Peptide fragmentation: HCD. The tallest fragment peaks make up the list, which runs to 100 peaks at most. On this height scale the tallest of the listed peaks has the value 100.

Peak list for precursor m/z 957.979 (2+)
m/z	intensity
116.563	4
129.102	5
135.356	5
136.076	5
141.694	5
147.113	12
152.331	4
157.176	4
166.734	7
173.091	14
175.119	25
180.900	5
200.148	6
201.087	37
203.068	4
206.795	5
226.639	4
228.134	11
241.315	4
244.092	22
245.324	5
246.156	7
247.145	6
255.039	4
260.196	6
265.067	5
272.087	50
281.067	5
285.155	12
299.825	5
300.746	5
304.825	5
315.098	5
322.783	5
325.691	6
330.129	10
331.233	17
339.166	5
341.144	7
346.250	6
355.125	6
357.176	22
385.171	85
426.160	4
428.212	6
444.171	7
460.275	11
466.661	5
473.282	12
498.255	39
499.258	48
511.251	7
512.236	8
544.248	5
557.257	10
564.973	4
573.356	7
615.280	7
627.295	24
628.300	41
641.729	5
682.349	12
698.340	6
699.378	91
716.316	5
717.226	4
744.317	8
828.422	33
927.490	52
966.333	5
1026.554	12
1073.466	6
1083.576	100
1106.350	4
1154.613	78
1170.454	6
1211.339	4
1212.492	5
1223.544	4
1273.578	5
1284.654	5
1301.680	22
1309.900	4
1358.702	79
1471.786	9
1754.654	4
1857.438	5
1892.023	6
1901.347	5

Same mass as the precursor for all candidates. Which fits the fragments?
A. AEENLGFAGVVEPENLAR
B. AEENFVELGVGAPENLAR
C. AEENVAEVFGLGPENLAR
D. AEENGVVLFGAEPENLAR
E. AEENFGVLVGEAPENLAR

The peptide is AEENLGFAGVVEPENLAR (A).

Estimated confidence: near certain
Identified fragments: a2 = 173.091 | y1 = 175.119 | b2 = 201.087 | int NL = 228.134 | int EN = 244.092 | y2 = 246.156 | int NLG = 285.155 | b3 = 330.129 | int ENL-H2O = 339.166 | int PEN = 341.144 | int ENL = 357.176 | b4-H2O = 426.160 | int ENLA = 428.212 | b4 = 444.171 | y4 = 473.282 | b5 = 557.257 | y6-NH3 = 682.349 | y6 = 699.378 | b7-NH3 = 744.317 | y7 = 828.422 | y8 = 927.490 | y9 = 1026.554 | y10 = 1083.576 | y11 = 1154.613 | y12-NH3 = 1284.654 | y12 = 1301.680 | y13 = 1358.702 | y14 = 1471.786